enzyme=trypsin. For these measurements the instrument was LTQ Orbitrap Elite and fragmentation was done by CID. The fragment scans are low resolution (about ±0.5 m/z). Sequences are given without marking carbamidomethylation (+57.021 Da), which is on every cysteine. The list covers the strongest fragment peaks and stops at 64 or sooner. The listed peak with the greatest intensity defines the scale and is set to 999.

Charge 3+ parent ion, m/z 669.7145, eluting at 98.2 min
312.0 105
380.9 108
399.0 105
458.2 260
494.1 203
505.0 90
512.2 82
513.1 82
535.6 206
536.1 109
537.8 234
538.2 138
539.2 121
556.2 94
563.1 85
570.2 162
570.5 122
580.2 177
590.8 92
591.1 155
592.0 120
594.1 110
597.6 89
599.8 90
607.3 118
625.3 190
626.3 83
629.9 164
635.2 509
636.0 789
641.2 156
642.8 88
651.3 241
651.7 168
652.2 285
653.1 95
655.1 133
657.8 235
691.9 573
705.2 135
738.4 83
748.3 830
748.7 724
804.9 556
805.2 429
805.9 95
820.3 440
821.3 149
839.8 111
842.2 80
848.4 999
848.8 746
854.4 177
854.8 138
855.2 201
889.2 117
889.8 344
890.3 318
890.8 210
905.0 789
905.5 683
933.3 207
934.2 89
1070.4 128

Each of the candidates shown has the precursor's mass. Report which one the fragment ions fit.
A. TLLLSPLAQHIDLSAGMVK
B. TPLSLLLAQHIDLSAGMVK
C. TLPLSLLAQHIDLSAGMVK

Answer B: TPLSLLLAQHIDLSAGMVK.

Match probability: 0.99
Matched peaks: 505.0 y5, 705.2 y7, 820.3 y8, 933.3 y9, 1070.4 y10, 535.6 y10++, 599.8 y11++, 635.2 y12++, 691.9 y13++, 748.3 y14++, 804.9 y15++, 848.4 y16++, 905.0 y17++, 312.0 b3, 399.0 b4, 512.2 b5, 625.3 b6, 738.4 b7, 537.8 b10++, 651.7 b12++, 494.1 b5-H2O, 607.3 b6-H2O, 626.3 b6 isotope, 821.3 y8 isotope, 934.2 y9 isotope